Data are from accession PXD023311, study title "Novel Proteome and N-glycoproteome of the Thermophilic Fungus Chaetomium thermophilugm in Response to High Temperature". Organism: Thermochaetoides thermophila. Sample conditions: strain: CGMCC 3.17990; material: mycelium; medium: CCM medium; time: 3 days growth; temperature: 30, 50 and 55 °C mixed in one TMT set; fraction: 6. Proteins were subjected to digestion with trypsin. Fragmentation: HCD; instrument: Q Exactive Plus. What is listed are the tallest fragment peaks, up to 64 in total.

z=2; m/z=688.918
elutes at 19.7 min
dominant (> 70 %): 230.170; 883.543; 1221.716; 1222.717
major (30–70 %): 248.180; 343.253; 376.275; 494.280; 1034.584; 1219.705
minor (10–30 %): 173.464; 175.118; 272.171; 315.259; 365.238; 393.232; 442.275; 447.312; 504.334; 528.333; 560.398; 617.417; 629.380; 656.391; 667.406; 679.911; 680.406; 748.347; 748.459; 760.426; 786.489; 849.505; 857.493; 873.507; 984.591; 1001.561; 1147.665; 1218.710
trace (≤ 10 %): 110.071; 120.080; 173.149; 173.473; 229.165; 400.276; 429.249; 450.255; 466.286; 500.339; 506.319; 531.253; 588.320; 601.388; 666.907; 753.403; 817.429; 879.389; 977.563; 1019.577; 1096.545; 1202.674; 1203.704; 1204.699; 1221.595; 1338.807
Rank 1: [+229.1629]-LGQTMIQK[+229.1629]
P(correct): 0.99
Lower-ranked matches: none
Elemental formula: C55[13C]8H111N13[15N]2O16S
Intensity explained: 37%
Bonds covered: 7 of 7
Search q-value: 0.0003
Protein: Pre-mRNA-splicing factor RSE1 (CTHT_0024090, G0S5A2)
Location: 782-789
Taxon: Chaetomium thermophilum
Precursor neutral mass: 1375.821 Da
Stretches of unproven order: none
Assignments:
376.275 y1 +K[+229.1629]
504.334 y2 +Q
617.417 y3 +I
748.459 y4 +M
849.505 y5 +T
977.563 y6 +Q
1034.584 y7 +G
343.253 b1 +[+229.1629]-L
400.276 b2 +G
528.333 b3 +Q
629.380 b4 +T
760.426 b5 +M
873.507 b6 +I
1001.561 b7 +Q
315.259 a1
500.339 a3
601.388 a4
679.911 precursor-H2O++
680.406 precursor-NH3++
230.170 whole tag